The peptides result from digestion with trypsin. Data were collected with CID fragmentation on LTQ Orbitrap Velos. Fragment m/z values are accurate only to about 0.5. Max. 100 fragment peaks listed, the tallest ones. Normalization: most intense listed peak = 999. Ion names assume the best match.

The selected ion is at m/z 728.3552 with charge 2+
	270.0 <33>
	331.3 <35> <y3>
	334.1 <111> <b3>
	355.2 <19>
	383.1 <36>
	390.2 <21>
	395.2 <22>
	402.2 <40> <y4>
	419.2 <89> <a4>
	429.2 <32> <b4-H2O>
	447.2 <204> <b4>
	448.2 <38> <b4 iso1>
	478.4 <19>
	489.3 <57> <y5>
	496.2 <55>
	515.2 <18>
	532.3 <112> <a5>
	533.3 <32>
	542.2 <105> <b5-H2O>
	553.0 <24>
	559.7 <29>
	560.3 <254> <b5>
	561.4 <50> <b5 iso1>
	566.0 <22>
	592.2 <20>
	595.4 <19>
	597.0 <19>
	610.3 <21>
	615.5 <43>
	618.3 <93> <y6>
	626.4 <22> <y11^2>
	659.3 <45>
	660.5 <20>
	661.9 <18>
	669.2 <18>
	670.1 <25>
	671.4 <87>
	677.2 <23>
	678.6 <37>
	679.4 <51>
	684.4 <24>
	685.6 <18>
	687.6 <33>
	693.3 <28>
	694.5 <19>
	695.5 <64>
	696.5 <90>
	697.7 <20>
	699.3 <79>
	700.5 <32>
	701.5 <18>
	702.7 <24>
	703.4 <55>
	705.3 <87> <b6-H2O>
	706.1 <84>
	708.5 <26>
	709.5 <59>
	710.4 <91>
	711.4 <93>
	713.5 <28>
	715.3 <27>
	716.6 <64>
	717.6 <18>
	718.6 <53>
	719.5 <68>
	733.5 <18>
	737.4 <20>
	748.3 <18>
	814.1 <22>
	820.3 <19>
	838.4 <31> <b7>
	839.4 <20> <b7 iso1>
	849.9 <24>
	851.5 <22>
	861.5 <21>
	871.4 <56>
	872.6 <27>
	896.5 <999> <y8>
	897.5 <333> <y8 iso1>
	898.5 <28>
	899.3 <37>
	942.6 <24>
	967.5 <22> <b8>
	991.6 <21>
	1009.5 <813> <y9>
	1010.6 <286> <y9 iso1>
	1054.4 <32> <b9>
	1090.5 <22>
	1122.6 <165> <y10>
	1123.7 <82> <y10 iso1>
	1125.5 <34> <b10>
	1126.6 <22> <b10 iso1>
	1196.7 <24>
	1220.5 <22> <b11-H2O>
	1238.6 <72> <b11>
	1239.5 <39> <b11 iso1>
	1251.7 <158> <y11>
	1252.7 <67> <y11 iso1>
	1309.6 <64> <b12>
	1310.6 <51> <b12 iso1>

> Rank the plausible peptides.
GM[Oxidation]EIIYDESALAK - 99%

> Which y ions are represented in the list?
y3, y4, y5, y6, y8, y9, y10 and y11.

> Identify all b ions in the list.
b3, b4, b5, b7, b8, b9, b10, b11 and b12.